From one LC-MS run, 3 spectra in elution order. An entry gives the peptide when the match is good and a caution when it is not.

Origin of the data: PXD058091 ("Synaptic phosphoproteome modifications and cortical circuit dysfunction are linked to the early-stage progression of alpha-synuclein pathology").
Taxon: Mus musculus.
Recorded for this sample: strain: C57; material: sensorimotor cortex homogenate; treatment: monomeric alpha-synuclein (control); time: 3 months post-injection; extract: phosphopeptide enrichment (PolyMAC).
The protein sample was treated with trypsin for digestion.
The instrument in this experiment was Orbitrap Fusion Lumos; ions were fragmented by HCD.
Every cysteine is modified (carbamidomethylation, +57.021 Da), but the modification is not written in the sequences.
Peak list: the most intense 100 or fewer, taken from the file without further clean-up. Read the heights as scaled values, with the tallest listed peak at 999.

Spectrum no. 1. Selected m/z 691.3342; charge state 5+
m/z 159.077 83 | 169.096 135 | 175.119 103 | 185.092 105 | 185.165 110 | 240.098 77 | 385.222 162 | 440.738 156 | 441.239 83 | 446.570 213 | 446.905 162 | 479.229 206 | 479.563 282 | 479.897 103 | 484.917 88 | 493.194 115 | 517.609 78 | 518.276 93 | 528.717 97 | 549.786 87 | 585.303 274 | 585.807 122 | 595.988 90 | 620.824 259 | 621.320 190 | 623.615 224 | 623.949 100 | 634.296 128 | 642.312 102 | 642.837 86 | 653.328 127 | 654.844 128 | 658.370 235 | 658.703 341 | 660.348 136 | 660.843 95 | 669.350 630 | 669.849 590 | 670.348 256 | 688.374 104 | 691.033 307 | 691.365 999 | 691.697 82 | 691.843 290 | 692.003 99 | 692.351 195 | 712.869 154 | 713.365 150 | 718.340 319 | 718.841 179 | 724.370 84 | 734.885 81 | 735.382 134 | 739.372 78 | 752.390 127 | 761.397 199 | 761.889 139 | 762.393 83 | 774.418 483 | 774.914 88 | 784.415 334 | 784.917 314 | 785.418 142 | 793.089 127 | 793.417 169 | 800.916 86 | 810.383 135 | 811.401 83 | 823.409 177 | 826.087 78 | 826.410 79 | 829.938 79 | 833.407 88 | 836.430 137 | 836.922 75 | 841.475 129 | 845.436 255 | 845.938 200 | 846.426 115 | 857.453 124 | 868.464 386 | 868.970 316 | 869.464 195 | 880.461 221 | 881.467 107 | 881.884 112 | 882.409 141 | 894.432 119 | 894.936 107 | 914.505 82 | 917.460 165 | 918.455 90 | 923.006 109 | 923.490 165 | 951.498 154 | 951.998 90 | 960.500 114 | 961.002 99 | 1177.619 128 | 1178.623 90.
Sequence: ASRPLS[Phospho]ASQPSLPHGVPAPSPAASARPASS[Phospho]STPR (0.20); alternatively ASRPLS[Phospho]ASQPSLPHGVPAPSPAASARPASSS[Phospho]TPR (0.15); alternatively ASRPLS[Phospho]ASQPSLPHGVPAPSPAASARPAS[Phospho]SSTPR (0.15); alternatively ASRPLSAS[Phospho]QPSLPHGVPAPSPAASARPASS[Phospho]STPR (0.15)
Too few site-determining ions to place the modification firmly.
Annotation, taking the likeliest candidate: b2 159.077 | internal PA 169.096 | y1 175.119 | internal PS 185.092 | b9-H3PO4²⁺ 440.738 | b9-H3PO4²⁺ 13C 441.239 | y14³⁺ 479.229 | y14³⁺ 13C 479.563 | y14³⁺ 13C2 479.897 | y11-H3PO4²⁺ 549.786 | y12-H3PO4²⁺ 585.303 | y12-H3PO4²⁺ 13C 585.807 | y13-H3PO4²⁺ 620.824 | y12²⁺ 634.296 | y14-H3PO4²⁺ 669.350 | y14-H3PO4²⁺ 13C 669.849 | y14-H3PO4²⁺ 13C2 670.348 | y15-H3PO4²⁺ 712.869 | y15-H3PO4²⁺ 13C 713.365 | y14²⁺ 718.340 | y14²⁺ 13C 718.841 | b15-H3PO4²⁺ 734.885 | b15-H3PO4²⁺ 13C 735.382 | y16-H3PO4²⁺ 761.397 | b16-H3PO4²⁺ 784.415 | b16-H3PO4²⁺ 13C 784.917 | b16-H3PO4²⁺ 13C2 785.418 | y16²⁺ 810.383 | b16²⁺ 833.407 | y18-H3PO4²⁺ 845.436 | y18-H3PO4²⁺ 13C 845.938 | b18-H3PO4²⁺ 868.464 | b18-H3PO4²⁺ 13C 868.970 | b18-H3PO4²⁺ 13C2 869.464 | b9-H3PO4 880.461 | b9-H3PO4 13C 881.467 | y18²⁺ 894.432 | y18²⁺ 13C 894.936 | b18²⁺ 917.460 | y20-H3PO4²⁺ 923.490 | b20-H3PO4²⁺ 960.500 | b20-H3PO4²⁺ 13C 961.002 | b12-H3PO4 1177.619 | b12-H3PO4 13C 1178.623

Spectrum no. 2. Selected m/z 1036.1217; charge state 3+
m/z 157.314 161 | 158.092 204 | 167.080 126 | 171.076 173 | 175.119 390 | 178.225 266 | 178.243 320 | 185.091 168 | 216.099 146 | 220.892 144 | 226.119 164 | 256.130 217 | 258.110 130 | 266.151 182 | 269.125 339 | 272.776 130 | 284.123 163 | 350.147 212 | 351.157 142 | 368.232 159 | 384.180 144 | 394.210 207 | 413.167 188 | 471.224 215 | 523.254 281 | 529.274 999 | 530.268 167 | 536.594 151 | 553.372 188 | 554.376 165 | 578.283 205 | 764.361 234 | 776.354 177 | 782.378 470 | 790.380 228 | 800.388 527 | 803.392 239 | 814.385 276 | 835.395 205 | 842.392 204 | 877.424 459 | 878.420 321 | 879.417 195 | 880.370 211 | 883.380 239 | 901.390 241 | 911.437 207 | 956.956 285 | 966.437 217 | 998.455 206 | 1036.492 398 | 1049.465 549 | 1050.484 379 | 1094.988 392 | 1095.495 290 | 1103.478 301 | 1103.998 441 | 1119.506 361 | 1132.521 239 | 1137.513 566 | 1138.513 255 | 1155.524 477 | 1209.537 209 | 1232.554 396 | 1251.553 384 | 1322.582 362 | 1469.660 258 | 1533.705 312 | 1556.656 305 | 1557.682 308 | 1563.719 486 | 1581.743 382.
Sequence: KYS[Phospho]DVEVPASVTGHSFASDGDSGTCSPLR (0.80)
Annotation: y1-NH3 158.092 | y1 175.119 | internal PAS 256.130 | y3-NH3 368.232 | y7 790.380 | b7-H3PO4 803.392 | y8 877.424 | y8 13C 878.420 | y8 13C2 879.417 | y10 1049.465 | y22-NH3²⁺ 1094.988 | y22-NH3²⁺ 13C 1095.495 | y22²⁺ 1103.478 | y13 1322.582 | y14 1469.660 | y15 1556.656

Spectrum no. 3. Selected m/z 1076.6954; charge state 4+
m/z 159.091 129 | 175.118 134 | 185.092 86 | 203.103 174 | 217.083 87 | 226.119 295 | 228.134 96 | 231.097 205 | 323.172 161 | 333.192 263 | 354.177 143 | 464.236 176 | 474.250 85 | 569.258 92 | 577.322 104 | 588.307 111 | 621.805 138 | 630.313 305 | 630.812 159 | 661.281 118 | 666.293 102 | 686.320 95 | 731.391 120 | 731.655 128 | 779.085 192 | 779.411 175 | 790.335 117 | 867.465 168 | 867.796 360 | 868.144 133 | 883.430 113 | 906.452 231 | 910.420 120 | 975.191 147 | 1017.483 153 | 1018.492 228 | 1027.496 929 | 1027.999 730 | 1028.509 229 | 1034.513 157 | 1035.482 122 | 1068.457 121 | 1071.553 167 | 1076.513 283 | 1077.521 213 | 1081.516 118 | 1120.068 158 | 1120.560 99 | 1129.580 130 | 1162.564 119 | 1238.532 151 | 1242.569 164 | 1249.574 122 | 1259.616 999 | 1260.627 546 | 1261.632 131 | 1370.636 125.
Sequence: YGTELNQGDMKPPS[Phospho]YDS[Phospho]DEGNETEVQPQQNSQLMWK (0.15); alternatively YGTELNQGDMKPPS[Phospho]YDSDEGNET[Phospho]EVQPQQNSQLMWK (0.10); alternatively YGTELNQGDMKPPSYDS[Phospho]DEGNET[Phospho]EVQPQQNSQLMWK (0.05); alternatively YGTELNQGDMKPPS[Phospho]Y[Phospho]DSDEGNETEVQPQQNSQLMWK (0.05)
Too few site-determining ions to place the modification firmly.
Annotation, taking the likeliest candidate: immonium W 159.091 | y2 333.192 | internal QPQ 354.177 | y3 464.236 | y4 577.322 | y10-NH3²⁺ 621.805 | y10²⁺ 630.313 | y10²⁺ 13C 630.812 | b6-NH3 661.281 | y7 906.452 | y8-NH3 1017.483 | y8 1034.513 | y9 1162.564 | y10 1259.616 | y10 13C 1260.627 | y10 13C2 1261.632 | y11-NH3 1370.636